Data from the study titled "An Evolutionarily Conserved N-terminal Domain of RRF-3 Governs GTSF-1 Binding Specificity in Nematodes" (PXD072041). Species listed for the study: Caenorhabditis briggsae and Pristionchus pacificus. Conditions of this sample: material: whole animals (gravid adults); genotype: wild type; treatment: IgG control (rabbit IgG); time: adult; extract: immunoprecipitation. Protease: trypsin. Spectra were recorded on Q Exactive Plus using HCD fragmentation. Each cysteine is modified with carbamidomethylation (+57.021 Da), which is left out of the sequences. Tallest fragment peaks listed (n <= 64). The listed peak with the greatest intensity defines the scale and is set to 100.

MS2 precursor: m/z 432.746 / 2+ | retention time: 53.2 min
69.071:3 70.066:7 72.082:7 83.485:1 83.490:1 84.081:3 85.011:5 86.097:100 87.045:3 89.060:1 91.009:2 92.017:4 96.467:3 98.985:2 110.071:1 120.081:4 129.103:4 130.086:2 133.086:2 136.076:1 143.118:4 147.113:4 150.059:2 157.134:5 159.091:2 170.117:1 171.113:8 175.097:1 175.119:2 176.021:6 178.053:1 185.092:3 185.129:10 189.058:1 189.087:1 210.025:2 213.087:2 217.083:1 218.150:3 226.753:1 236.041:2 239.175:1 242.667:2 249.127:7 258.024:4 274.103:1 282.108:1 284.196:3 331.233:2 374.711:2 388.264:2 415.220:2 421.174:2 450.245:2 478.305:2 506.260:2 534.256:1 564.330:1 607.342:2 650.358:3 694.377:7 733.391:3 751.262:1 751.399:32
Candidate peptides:
- IGSEFLAK, 99%
PTMs: none
Theoretical neutral mass: 863.4753 Da
Matched intensity: 67%
Cleavages seen: 7 of 7
Protein match: Aspartate aminotransferase (WBGene00096085, A0A8R1YEC0)
Observed mass: 863.477 Da
Peak annotations: 84.081 imm. K-NH3; 86.097 imm. L/I; 120.081 imm. F; 129.103 y1-H2O; 130.086 y1-NH3; 143.118 a2; 147.113 y1; 157.134 int(LA-CO); 171.113 b2; 185.129 int(LA); 189.087 int(SE-CO); 217.083 int(SE); 218.150 y2; 274.103 int(GSE); 331.233 y3; 421.174 int(GSEF); 478.305 y4; 506.260 a5; 534.256 b5; 607.342 y5; 694.377 y6; 733.391 y7-H2O; 751.399 y7